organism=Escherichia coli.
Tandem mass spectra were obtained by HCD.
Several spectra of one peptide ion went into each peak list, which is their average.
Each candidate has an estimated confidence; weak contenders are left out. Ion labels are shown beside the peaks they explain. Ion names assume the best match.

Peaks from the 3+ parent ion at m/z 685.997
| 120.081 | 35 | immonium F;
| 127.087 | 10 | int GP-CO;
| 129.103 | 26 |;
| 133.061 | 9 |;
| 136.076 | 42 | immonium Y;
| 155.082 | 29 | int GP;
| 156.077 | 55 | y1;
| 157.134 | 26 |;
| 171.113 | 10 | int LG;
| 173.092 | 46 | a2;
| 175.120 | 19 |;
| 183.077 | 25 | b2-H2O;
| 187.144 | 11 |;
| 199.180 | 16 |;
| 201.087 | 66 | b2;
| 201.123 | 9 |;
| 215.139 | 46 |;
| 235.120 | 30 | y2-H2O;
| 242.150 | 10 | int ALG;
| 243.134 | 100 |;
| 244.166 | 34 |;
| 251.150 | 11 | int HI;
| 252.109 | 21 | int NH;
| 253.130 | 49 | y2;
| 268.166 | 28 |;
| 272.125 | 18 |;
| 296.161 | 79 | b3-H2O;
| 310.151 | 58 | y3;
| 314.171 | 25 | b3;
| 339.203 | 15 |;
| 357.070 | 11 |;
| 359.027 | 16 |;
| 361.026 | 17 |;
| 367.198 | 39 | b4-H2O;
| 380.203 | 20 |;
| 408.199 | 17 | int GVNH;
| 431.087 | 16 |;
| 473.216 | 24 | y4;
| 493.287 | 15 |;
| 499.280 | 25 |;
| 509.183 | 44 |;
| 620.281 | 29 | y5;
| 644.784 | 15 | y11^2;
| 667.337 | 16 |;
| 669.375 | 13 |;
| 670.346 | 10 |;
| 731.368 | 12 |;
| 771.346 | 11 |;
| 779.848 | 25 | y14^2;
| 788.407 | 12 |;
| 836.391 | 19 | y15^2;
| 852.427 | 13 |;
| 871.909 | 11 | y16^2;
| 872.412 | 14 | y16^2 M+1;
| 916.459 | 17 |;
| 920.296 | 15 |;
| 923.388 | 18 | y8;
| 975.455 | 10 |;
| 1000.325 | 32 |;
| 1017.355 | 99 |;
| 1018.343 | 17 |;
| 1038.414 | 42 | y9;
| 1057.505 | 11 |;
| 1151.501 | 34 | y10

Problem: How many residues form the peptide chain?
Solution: 19 residues in total.

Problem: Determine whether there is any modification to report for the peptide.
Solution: No modifications to list.

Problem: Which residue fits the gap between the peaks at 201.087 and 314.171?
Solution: The match is leucine or isoleucine (L/I): gap 113.084, residue mass 113.084.

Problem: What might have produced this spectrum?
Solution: EALALGVNHIDTSDFYGPH
Posterior probability: 0.99
Lower-ranked matches: none in contention

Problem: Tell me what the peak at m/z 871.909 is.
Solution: The ion at m/z 871.909 is y16^2, corresponding to the last 16 residues (ALGVNHIDTSDFYGPH), charge 2+.

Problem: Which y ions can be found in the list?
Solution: y1, y2, y3, y4, y5, y8, y9, y10, y11, y14, y15 and y16.

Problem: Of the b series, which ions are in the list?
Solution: b2 and b3.

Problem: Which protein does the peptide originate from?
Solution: Pyridoxine 4-dehydrogenase (pdxI, P25906), residues 44 to 62.